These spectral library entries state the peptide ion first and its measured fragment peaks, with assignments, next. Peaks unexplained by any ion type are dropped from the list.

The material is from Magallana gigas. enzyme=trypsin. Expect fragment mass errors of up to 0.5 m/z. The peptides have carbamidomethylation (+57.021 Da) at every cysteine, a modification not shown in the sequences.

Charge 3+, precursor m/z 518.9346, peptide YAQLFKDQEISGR
207.11   10 <a2>
235.14   27 <b2>
281.12   19 <y5++>
319.26   15 <y3>
363.28   12 <b3>
432.34   20 <y4>
441.16   35 <y11+++>
466.70   16 <y8++>
497.60   18 <b8++>
540.42   62 <y9++>
561.28   10 <y5>
562.39   27 <b9++>
597.02   94 <y10++>
661.01   100 <y11++>
Probability: 0.99